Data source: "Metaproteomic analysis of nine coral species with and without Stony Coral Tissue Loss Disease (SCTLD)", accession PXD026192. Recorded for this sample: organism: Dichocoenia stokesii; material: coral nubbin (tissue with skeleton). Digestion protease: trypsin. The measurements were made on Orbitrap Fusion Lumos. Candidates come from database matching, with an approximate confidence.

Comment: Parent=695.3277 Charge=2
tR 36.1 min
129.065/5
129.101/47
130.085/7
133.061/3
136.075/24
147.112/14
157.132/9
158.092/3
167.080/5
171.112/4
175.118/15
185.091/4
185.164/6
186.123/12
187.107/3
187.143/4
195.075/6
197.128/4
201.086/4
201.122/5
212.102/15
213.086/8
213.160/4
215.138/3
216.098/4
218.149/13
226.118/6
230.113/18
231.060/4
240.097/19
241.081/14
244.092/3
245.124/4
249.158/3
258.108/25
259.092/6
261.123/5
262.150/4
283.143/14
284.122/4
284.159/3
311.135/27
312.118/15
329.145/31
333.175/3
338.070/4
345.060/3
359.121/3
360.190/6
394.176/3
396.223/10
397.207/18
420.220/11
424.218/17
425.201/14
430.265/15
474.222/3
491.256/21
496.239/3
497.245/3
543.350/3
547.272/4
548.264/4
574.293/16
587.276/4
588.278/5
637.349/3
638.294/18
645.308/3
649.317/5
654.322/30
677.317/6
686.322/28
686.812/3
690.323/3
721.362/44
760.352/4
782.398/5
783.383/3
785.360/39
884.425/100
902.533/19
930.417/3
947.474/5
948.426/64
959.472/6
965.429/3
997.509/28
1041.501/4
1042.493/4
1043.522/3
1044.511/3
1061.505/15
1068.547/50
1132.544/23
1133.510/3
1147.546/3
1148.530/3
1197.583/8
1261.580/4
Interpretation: QEAIYFM(ox)AGTSR
ID confidence: near certain, 99%
Modified residues: oxidation on M7
Monoisotopic mass: 1388.6395 Da
Precursor mass error: +1.0 ppm
Share of listed intensity explained: 62%
Bond coverage: 10 of 11
Measured neutral mass: 1388.641 Da
Identified fragments: 884.43 y8-CH4SO; 948.43 y8; 1068.55 y10-CH4SO; 721.36 y7-CH4SO; 785.36 y7; 329.15 b3; 997.51 y9-CH4SO; 686.32 p-H2O++; 311.14 b3-H2O; 258.11 b2; 136.08 imm(Y); 1132.54 y10; 491.26 y5; 240.10 b2-H2O; 230.11 a2; 638.29 y6; 424.22 b4-H2O; 574.29 y6-CH4SO; 175.12 y1; 1061.51 y9; 312.12 b3-NH3; 241.08 b2-NH3; 425.20 b4-NH3; 420.22 y4; 1197.58 y11-CH4SO; 129.07 AG internal; 1261.58 y11; 245.12 y2-NH3; 201.09 EA internal; 587.28 b5-H2O; 262.15 y2; 930.42 y8-H2O; 158.09 y1-NH3; 686.81 p-NH3++